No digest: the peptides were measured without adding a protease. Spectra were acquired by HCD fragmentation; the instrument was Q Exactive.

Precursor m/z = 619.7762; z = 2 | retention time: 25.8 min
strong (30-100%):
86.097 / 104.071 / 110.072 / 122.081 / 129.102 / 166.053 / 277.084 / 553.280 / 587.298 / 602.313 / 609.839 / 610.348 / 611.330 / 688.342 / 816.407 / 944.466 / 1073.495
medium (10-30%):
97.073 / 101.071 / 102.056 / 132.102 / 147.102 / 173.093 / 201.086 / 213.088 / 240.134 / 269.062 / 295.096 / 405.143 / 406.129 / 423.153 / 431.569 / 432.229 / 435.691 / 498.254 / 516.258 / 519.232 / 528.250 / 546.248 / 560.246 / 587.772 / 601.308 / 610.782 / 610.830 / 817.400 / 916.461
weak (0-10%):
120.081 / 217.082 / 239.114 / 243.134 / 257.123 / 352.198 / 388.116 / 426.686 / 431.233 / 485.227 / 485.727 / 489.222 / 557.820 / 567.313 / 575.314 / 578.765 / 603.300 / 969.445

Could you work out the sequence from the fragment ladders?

The precursor's neutral mass is 1237.538 Da, given m/z 619.7762 and charge 2+.

Start at 19.018 (water plus a proton) and follow the y series from the C-terminus:
y1 166.053: +147.035 = M(+15.99)
y2 295.096: +129.043 = E
y3 423.153: +128.057 = Q
Last y ion to MH+: 815.39 = residues left unassigned

b-ion series, N-terminus onward, starting at 1.007 (a proton):
b 516.258: +515.251 = residues left unassigned
b 587.298: +71.040 = A
b 688.342: +101.044 = T
b 816.407: +128.065 = Q
b 944.466: +128.059 = Q
b 1073.495: +129.029 = E
Final b -> MH+ less water: 147.04 = M(+15.99)

That gives [515.251]ATQQEM(ox); these steps do not settle the rest.

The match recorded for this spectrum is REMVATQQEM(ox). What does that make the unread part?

The gap of 515.251 is REMV, calculated 515.253.
Its calculated mass is 1237.543 Da, and the precursor gives 1237.538.

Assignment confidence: secure, 99%
Labelled peaks:
| m/z | ion |
|---|---|
| 101.071 | imm(Q) |
| 102.056 | imm(E) |
| 166.053 | y1 |
| 277.084 | y2-H2O |
| 295.096 | y2 |
| 405.143 | y3-H2O |
| 406.129 | y3-NH3 |
| 423.153 | y3 |
| 498.254 | b4-H2O |
| 516.258 | b4 |
| 528.250 | b9-H2O++ |
| 587.298 | b5 |
| 610.782 | parent-H2O++ |
| 688.342 | b6 |
| 816.407 | b7 |
| 916.461 | a8 |
| 944.466 | b8 |
| 1073.495 | b9 |